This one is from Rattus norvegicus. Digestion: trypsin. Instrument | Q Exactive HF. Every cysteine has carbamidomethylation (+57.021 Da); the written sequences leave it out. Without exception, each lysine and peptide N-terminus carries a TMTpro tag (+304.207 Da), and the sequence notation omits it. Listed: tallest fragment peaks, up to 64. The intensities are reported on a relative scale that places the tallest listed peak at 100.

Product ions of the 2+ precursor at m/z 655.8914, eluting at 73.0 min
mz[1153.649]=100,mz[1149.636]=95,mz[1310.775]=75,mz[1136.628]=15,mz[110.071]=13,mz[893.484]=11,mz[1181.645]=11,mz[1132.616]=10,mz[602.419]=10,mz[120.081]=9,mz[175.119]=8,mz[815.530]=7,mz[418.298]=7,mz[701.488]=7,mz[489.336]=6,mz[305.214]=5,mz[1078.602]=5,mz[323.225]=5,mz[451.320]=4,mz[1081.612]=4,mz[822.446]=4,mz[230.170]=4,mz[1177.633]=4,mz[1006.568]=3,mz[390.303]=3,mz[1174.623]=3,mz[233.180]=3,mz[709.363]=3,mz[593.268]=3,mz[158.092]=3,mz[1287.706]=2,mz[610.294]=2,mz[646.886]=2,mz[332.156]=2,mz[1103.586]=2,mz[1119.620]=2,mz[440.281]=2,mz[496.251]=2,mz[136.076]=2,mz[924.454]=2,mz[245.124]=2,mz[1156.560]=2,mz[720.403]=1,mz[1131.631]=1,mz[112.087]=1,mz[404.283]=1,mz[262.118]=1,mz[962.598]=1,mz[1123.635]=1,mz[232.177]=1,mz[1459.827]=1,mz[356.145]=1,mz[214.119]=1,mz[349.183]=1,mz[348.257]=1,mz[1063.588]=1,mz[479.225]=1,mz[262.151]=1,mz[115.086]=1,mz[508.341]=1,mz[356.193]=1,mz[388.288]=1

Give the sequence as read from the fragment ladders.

Taking the precursor at m/z 655.8914 with its charge of 2+, we get a neutral mass of 1309.768 Da.

From the C-terminus, the y series, with water plus one proton (19.018) as its origin:
y1 175.119: +156.101 = R
y2 262.151: +87.032 = S
y3 349.183: +87.032 = S
y4 496.251: +147.068 = F
y5 610.294: +114.043 = N
y6 709.363: +99.069 = V
y7 822.446: +113.083 = L/I
y8 893.484: +71.038 = A
Gap between the last y ion and the whole peptide (MH+): 417.29 = L/I with the terminal +304.21

b series read N-terminus first; origin at a proton (1.007):
b1 418.298: +417.291 = L/I with the terminal +304.21
b2 489.336: +71.038 = A
b3 602.419: +113.083 = L/I
b4 701.488: +99.069 = V
b5 815.530: +114.042 = N
b6 962.598: +147.068 = F
From the final b ion to the full peptide (MH+, water subtracted): 330.17 = a gap that this step does not resolve

Peptide: LALVNFSSR | calculated mass: 1309.768 Da. Telling L from I takes more than these masses.

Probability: 0.99
Fragment matches:
m/z 112.087: imm. R-NH3
m/z 120.081: imm. F
m/z 158.092: y1-NH3
m/z 175.119: y1
m/z 245.124: y2-NH3
m/z 262.151: y2
m/z 305.214: whole tag
m/z 332.156: y3-NH3
m/z 349.183: y3
m/z 390.303: a1
m/z 418.298: b1
m/z 479.225: y4-NH3
m/z 489.336: b2
m/z 496.251: y4
m/z 593.268: y5-NH3
m/z 602.419: b3
m/z 610.294: y5
m/z 646.886: precursor-H2O²⁺
m/z 701.488: b4
m/z 709.363: y6
m/z 815.530: b5
m/z 822.446: y7
m/z 893.484: y8
m/z 962.598: b6
m/z 1310.775: precursor